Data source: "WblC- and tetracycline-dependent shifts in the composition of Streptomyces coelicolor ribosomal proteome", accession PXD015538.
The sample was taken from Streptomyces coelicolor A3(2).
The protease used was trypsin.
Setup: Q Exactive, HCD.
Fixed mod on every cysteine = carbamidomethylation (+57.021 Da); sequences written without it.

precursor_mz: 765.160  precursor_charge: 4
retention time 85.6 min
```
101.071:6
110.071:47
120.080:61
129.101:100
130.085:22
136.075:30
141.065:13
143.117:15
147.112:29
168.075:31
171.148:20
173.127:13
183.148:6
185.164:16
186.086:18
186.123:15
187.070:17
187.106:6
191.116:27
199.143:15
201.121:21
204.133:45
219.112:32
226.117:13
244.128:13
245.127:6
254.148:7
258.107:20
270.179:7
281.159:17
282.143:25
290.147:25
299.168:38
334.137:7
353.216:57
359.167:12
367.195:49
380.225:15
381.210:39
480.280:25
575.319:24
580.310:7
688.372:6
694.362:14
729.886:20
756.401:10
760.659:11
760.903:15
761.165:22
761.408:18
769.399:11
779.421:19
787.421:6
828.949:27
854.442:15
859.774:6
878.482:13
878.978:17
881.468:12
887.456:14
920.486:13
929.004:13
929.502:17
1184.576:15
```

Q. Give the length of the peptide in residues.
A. Its length is 28 residues.

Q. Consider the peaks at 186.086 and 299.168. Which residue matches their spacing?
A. The peaks are 113.082 apart, matching leucine or isoleucine (L/I) with residue mass 113.084.

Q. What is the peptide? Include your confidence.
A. QGLVVSDKMDKTVVVAVEDRVTHALYGK - 99%

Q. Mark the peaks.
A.
a1: 101.071
imm H: 110.071
y1-H2O: 129.101
y1-NH3: 130.085
imm Y: 136.075
y1: 147.112
b2-H2O: 168.075
int VV-CO: 171.148
int TV-CO: 173.127
b2: 186.086
y2-H2O: 186.123
y2-NH3: 187.106
int VV: 199.143
int TV: 201.121
y2: 204.133
int DK: 244.128
int GLV: 270.179
b3-H2O: 281.159
b3-NH3: 282.143
b3: 299.168
y3: 367.195
b4-H2O: 380.225
b4-NH3: 381.210
y4: 480.280
y10^2+: 580.310
y6: 688.372
y12^2+: 694.362
y13^2+: 729.886
prec-H2O^4+: 760.659
prec-NH3^4+: 760.903
y14^2+: 779.421
y15^2+: 828.949
y23^3+: 854.442
y16^2+: 878.482
y16^2+ M+1: 878.978
y24^3+: 887.456
y25^3+: 920.486
y17^2+: 929.004
y17^2+ M+1: 929.502
b11-NH3: 1184.576